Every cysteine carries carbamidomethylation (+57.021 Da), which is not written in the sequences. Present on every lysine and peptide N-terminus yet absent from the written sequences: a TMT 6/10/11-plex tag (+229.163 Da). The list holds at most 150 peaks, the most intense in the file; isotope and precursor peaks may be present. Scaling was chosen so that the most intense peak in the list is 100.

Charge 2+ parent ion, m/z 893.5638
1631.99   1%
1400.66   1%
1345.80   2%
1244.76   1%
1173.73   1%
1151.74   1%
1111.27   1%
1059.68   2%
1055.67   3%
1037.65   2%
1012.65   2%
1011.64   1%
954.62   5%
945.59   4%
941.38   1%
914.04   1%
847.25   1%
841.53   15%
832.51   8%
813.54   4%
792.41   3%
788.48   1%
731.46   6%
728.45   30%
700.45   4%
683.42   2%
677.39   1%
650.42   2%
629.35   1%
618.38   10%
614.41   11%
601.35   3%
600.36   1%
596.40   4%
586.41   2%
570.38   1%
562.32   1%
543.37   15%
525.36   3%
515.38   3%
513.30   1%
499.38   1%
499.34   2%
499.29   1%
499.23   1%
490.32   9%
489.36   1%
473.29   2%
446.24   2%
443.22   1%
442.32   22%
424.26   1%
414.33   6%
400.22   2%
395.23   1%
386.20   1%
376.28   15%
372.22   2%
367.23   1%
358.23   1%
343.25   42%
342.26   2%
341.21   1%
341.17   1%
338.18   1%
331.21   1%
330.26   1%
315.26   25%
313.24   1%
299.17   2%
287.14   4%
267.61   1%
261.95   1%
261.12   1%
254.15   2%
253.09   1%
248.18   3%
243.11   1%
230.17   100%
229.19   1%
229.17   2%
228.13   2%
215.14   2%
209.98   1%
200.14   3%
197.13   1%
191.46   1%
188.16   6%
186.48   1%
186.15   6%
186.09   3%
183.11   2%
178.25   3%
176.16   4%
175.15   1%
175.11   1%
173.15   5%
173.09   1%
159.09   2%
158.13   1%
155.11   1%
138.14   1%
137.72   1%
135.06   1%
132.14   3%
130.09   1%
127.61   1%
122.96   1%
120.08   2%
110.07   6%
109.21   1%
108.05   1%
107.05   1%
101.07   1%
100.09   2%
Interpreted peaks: cleaved tag at 230.17, b1 at 343.25, b5 at 728.45, a1 at 315.26, b2 at 442.32, b6 at 841.53, b3 at 543.37, y1 at 376.28, b4 at 614.41, y3 at 618.38, y2 at 490.32, y5 at 832.51, a2 at 414.33, y4 at 731.46, b7 at 954.62, a5 at 700.45, y6 at 945.59, a6 at 813.54, internal TAN at 287.14, b4-H2O at 596.40, y3-NH3 at 601.35, internal NL-CO at 200.14, b8 at 1055.67, a3 at 515.38, b3-H2O at 525.36, internal AN at 186.09, internal TANL at 400.22, internal ANL at 299.17, internal NL at 228.13, a4 at 586.41, b8-H2O at 1037.65, internal IT at 215.14, internal IT-H2O at 197.13, y3-H2O at 600.36, internal QN at 243.11, internal VTAN at 386.20
Plausible peptides:
* LVTANLITIQNK (confidence 99%)
Chemical formula: C75[13C]8H146N18[15N]2O22
Matched intensity: 76%
Backbone bonds with an ion: 11 of 11
From protein: Arsenite methyltransferase (AS3MT, Q9HBK9)
Position in protein: 230-241
Taxon: Homo sapiens

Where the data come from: Species sampled: Homo sapiens. Conditions of this sample: material: secretome (cell culture supernatant). Cleavage enzyme: trypsin. Which instrument? Q Exactive.